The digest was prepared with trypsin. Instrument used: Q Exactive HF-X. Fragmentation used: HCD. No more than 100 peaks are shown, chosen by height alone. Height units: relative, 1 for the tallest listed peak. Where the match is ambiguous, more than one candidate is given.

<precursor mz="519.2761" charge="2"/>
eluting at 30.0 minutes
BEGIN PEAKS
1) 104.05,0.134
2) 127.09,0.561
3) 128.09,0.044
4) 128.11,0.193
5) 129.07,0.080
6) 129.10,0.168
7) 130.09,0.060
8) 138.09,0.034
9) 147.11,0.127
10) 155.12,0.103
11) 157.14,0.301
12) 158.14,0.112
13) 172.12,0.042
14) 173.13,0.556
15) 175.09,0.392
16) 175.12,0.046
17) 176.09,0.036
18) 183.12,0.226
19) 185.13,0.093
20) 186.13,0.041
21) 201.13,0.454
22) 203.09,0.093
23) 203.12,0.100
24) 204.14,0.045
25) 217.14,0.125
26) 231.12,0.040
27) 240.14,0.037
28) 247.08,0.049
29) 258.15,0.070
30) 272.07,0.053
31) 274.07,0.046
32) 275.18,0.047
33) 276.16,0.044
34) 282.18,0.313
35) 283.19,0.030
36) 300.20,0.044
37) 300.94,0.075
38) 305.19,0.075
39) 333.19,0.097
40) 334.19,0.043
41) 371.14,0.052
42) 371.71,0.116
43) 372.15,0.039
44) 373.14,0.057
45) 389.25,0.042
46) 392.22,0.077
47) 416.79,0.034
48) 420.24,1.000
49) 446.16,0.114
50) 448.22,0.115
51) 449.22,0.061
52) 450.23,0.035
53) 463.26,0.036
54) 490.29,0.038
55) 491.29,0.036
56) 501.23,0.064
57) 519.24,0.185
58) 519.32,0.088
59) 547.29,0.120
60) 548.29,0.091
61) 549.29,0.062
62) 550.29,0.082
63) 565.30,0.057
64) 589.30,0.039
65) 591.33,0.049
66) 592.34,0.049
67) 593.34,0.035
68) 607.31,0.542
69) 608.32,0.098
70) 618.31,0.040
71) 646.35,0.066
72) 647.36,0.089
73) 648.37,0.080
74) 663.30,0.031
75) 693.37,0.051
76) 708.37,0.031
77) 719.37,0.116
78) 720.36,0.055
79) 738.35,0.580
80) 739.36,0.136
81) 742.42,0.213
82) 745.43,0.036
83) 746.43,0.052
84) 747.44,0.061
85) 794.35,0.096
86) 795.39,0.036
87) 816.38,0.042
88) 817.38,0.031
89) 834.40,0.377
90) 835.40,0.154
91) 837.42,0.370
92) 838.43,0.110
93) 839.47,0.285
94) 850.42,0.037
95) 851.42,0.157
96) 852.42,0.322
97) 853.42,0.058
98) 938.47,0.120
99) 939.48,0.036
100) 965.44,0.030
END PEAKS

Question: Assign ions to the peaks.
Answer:
ion	m/z
y1	147.11
y2	204.14
y3	305.19
y4	392.22
y5	463.26
y6	550.29
y7	607.31
y8	738.35
y9	837.42
y10	938.47
b2	201.13
b3	300.20
y1-H2O	129.10
y1-NH3	130.09
y7-H2O	589.30
b2-H2O	183.12
b3-H2O	282.18
a2	173.13
imm M	104.05
b3-H2O 13C	283.19
y7 13C	608.32
y8 13C	739.36
y9 13C	838.43
y10 13C	939.48

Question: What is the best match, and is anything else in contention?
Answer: VTVMGSASTGK (99%)
Looks chimeric with: AMDTNDIEK (2+, m/z 518.74): b2 203.09, y2 276.16, y3 389.25, y5 618.31, y6 719.37, y7 834.40, y8 965.44